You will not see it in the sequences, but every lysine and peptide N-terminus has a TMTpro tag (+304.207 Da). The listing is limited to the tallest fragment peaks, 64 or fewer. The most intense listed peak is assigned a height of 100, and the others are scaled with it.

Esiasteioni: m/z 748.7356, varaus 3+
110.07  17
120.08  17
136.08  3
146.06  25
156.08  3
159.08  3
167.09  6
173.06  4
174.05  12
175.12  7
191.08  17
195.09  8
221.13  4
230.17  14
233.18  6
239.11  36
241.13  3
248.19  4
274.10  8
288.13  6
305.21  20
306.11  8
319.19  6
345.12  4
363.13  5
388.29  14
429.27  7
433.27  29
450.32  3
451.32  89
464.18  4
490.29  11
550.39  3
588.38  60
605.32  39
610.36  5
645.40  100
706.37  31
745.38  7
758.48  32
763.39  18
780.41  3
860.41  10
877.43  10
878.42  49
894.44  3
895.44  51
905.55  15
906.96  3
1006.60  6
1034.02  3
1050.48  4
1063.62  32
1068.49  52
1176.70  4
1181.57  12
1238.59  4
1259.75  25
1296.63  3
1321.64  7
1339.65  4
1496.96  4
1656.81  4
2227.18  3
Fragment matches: {"451.32": "y1 +K", "588.38": "y2 +H", "645.40": "y3 +G", "758.48": "y4 +L", "905.55": "y5 +F", "1006.60": "y6 +T", "1063.62": "y7 +G", "1176.70": "y8 +I", "433.27": "b1 +Q", "490.29": "b2 +G", "605.32": "b3 +D", "706.37": "b4 +T", "763.39": "b5 +G", "878.42": "b6 +D", "1068.49": "b7 +W(+3.99)", "1181.57": "b8 +I", "1238.59": "b9 +G", "1339.65": "b10 +T", "1656.81": "b13 +FLG", "745.38": "b5-H2O", "860.41": "b6-H2O", "1050.48": "b7-H2O", "1321.64": "b10-H2O", "159.08": "TG internal", "167.09": "GH-CO internal", "173.06": "GD internal", "195.09": "GH internal", "274.10": "GDT internal", "306.11": "DW(+3.99) internal", "363.13": "GDW(+3.99) internal", "464.18": "TGDW(+3.99) internal", "110.07": "immonium H", "120.08": "immonium F", "305.21": "whole tag"}
Likeliest peptide: QGDTGDW(+3.99)IGTFLGHK (prob. 90%)
Modifications: oxidation to kynurenine on W7; Elemental formula: C88[13C]14H156N22[15N]4O30; Precursor error: +0.8 ppm; Cleavages seen: 14 of 14; Protein: Serine-threonine kinase receptor-associated protein (Strap, Q9Z1Z2); Organism: Mus musculus; Observed mass: 2243.185 Da; Residues the ladder does not order: none

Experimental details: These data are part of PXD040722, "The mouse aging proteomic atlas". The sample originates from Mus musculus. Sample conditions: strain: C57BL/6J; genotype: wild type; mixed in run: ages 6, 15, 24 and 30 months. The enzyme used for digestion was trypsin. The instrument used was Orbitrap Fusion Lumos.